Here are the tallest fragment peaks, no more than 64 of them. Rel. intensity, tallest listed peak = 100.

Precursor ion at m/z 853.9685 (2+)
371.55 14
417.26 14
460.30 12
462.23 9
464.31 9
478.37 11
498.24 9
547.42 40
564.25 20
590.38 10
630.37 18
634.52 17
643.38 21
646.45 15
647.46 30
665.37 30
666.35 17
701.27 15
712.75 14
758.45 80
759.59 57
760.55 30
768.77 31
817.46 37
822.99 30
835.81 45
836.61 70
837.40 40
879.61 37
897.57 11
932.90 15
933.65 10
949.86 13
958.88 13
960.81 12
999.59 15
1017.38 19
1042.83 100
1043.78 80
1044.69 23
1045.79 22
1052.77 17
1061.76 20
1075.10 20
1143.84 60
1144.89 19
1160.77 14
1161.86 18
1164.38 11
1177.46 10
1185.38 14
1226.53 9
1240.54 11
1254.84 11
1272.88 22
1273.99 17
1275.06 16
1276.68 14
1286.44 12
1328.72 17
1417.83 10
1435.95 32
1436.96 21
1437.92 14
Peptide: [Carbamidomethyl]-LTYETPEGLVSLLSK
How sure: 0.70
Other contenders: none
Observed mass: 1705.922 Da
Annotation:
* 417.26 = b3-H2O
* 460.30 = y4
* 547.42 = y5
* 564.25 = b4
* 646.45 = y6
* 647.46 = b5-H2O
* 665.37 = b5
* 666.35 = b5 iso1
* 1042.83 = y10
* 1043.78 = y10 iso1
* 1061.76 = b9
* 1143.84 = y11
* 1144.89 = y11 iso1
* 1160.77 = b10
* 1254.84 = y12-H2O
* 1272.88 = y12
* 1273.99 = y12 iso1
* 1417.83 = y13-H2O
* 1435.95 = y13
* 1436.96 = y13 iso1

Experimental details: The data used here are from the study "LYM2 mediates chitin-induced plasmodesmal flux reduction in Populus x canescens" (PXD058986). The sample is from Populus tremula x Populus alba. Experimental condition: strain: INRA 717-1B4; material: leaf; extract: chitin bead affinity pull-down, SDS-PAGE gel slice in-gel tryptic digest. Digest: trypsin. Recorded on LTQ Orbitrap Velos. Fragment tolerance: 0.5 m/z.